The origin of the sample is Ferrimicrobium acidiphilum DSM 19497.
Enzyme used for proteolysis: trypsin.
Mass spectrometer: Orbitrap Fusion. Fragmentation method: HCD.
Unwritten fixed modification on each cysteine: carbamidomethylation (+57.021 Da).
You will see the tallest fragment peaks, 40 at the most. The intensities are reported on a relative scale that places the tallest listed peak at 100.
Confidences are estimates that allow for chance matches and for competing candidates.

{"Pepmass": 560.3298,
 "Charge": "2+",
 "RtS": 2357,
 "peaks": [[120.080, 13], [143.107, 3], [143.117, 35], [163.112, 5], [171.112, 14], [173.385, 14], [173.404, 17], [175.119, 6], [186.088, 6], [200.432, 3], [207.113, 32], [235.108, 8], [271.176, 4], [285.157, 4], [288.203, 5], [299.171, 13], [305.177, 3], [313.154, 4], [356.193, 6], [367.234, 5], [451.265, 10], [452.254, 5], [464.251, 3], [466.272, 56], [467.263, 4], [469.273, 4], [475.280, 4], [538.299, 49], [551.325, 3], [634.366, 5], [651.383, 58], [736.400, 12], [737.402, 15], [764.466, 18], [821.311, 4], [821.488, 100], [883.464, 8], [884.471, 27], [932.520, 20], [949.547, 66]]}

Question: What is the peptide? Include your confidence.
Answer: AVQGLLSYLR, 0.99

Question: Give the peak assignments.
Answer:
175.119: y1
288.203: y2
451.265: y3
538.299: y4
651.383: y5
764.466: y6
821.488: y7
949.547: y8
475.280: y8^2
171.112: b2
299.171: b3
356.193: b4
469.273: b5
932.520: y8-NH3
466.272: y8-H2O^2
452.254: b5-NH3
143.117: a2
271.176: a3
551.325: precursor-H2O^2
186.088: QG internal
285.157: VQG internal